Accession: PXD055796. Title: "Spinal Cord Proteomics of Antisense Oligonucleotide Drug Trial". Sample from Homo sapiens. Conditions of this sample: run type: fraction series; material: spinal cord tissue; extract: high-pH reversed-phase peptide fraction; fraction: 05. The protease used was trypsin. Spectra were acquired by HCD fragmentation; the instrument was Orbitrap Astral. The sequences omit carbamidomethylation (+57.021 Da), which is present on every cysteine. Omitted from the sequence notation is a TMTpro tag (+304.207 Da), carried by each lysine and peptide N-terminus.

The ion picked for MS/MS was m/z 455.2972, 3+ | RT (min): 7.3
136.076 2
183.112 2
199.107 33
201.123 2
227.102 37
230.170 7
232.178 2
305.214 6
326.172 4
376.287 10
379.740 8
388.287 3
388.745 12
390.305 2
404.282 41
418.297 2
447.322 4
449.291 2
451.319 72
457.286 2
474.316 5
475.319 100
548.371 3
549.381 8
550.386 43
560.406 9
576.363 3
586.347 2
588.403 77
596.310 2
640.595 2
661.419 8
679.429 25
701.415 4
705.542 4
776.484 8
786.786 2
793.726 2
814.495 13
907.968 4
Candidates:
  VAIPEVK - 0.99
Elemental formula: C51[13C]14H112N10[15N]4O16
Theoretical neutral mass: 1362.8732 Da
Mass error: -2.5 ppm
Explained intensity: 89%
From protein: Serine/threonine-protein kinase WNK1 (WNK1, Q9H4A3)
Species: Homo sapiens
Peak labels:
int. PE-CO 199.107
int. PE 227.102
intact tag 305.214
int. PEV 326.172
a1 376.287
y4-H2O²⁺ 379.740
y4²⁺ 388.745
b1 404.282
a2 447.322
p-H2O³⁺ 449.291
y1 451.319
b2 475.319
y2 550.386
a3 560.406
b3 588.403
y3-H2O 661.419
y3 679.429
y4 776.484
b5 814.495